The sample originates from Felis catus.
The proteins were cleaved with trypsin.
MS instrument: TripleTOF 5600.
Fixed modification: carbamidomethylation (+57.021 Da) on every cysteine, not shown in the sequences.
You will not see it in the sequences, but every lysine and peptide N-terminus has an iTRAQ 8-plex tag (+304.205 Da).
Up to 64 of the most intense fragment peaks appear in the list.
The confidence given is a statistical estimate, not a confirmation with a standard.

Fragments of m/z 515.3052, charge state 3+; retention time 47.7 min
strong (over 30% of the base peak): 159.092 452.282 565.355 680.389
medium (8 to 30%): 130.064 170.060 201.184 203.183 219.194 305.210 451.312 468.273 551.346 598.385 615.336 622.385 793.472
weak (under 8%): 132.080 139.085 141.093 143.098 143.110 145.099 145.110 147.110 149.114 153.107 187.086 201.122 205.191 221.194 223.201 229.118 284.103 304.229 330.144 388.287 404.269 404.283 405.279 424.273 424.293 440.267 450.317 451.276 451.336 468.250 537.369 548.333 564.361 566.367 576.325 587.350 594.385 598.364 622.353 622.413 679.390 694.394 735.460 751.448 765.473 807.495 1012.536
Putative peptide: FLDLWNK [very likely]
Mods: only the fixed ones | Theoretical neutral mass: 1542.9020 Da | Error: -5.3 ppm | Protein: DCN1-like protein (DCUN1D1, A0ABI7YZC9) | Neutral mass: 1542.894 Da | Order not fixed by the main ion series: W5-N6
Fragment ions: immonium W at 159.09 | int. LD-CO at 201.12 | int. LD at 229.12 | whole tag at 305.21 | a1 at 424.29 | y1 at 451.31 | b1 at 452.28 | a2 at 537.37 | y2-NH3 at 548.33 | b2 at 565.36 | b3 at 680.39 | y3 at 751.45 | a4 at 765.47 | b4 at 793.47